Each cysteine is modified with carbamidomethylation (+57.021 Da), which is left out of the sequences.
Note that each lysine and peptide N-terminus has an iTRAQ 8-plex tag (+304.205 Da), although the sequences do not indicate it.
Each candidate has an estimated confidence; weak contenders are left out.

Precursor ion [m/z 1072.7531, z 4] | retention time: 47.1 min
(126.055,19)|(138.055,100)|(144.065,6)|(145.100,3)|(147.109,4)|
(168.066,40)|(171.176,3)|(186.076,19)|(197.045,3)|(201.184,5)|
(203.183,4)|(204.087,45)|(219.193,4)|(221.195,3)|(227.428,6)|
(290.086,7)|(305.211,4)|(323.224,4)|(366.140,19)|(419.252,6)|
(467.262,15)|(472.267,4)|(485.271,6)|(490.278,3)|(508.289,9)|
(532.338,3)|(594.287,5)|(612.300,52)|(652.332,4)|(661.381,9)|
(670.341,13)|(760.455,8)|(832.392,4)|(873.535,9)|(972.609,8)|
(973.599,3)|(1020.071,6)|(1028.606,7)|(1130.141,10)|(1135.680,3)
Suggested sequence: NLEVIVYQVEN[Glycan:HexNAc7Hex5]K
Confidence in the match: strong, 90%
Modified residues: an N-glycan of composition HexNAc7Hex5 on N11 | Elemental formula: C165[13C]14H295N29[15N]2O87 | Calculated monoisotopic mass: 4287.0023 Da | Share of listed intensity explained: 61% | Backbone bonds with an ion: 7 of 11 | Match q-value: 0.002 | Precursor neutral mass: 4286.983 Da | Order taken from the database: Q8-K12
Interpreted peaks:
138.055,oxonium HexNAc fragment
144.065,oxonium HexNAc fragment
168.066,oxonium HexNAc-2H2O
186.076,oxonium HexNAc-H2O
204.087,oxonium HexNAc
305.211,tag ion
366.140,oxonium HexHexNAc
419.252,b1
532.338,b2
661.381,b3
760.455,b4
873.535,b5
972.609,b6
1028.606,Y0 2+
1130.141,Y1 2+
1135.680,b7

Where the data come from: The sample under study is from Capra hircus. Conditions of this sample: strain: Anhui white goat; material: ovary; itraq mix: prepubertal and pubertal ovaries. The digestion used trypsin. Acquisition instrument: Q Exactive HF.